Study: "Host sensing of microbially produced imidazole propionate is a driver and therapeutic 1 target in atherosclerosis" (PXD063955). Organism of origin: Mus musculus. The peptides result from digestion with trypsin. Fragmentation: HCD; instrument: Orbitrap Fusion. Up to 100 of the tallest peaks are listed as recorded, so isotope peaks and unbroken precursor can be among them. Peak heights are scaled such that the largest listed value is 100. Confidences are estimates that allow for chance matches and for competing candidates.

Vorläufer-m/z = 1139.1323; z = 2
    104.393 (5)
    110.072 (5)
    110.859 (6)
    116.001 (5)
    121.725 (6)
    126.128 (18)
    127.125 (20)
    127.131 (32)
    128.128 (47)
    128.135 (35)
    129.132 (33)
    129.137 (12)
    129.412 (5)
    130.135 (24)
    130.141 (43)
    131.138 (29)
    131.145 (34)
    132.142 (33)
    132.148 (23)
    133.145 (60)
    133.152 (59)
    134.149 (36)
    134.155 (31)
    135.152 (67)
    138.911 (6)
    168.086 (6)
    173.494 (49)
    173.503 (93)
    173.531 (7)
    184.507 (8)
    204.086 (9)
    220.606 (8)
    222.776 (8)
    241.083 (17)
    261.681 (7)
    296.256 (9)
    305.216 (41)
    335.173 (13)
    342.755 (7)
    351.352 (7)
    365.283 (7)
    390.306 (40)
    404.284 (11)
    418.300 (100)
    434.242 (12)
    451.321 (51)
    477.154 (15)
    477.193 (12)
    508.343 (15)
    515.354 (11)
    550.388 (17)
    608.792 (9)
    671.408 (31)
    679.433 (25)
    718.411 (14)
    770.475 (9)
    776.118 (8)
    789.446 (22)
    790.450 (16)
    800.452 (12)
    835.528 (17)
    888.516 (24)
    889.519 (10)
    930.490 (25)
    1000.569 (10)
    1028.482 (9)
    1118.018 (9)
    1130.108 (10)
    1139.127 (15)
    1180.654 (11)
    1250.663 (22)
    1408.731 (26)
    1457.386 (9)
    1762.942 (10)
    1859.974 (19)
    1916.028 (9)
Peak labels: 451.321 [y(1) +K(tmtpro)] | 508.343 [y(2) +G] | 671.408 [y(3) +Y] | 800.452 [y(4) +E] | 1000.569 [y(6) +SL] | 1250.663 [y(8) +SY] | 1408.731 [y(10) +SA] | 1859.974 [y(15)] | 930.490 [y(15)^2] | 418.300 [b(1) +(tmtpro)-L] | 515.354 [b(2) +P] | 770.475 [b(5) +GPT] | 390.306 [a(1)] | 305.216 [tag ion] | 126.128 [reporter ion] | 127.125 [reporter ion] | 127.131 [reporter ion] | 128.128 [reporter ion] | 128.135 [reporter ion] | 129.132 [reporter ion] | 129.137 [reporter ion] | 130.135 [reporter ion] | 130.141 [reporter ion] | 131.138 [reporter ion] | 131.145 [reporter ion] | 132.142 [reporter ion] | 132.148 [reporter ion] | 133.145 [reporter ion] | 133.152 [reporter ion] | 134.149 [reporter ion] | 134.155 [reporter ion] | 135.152 [reporter ion]
Top candidate: (tmtpro)-LPGPTVSASYSLEYGK(tmtpro)
Confidence: very strong, 99%
Chemical formula: C92[13C]14H167N19[15N]4O31; Calculated monoisotopic mass: 2276.2549 Da; Explained intensity: 64%; Bonds covered: 10 of 15; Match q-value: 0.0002; Source protein: Adenine phosphoribosyltransferase (Aprt, P08030); Measured neutral mass: 2276.250 Da; Stretches of unproven order: G3-T5, S7-A8, S9-Y10, S11-L12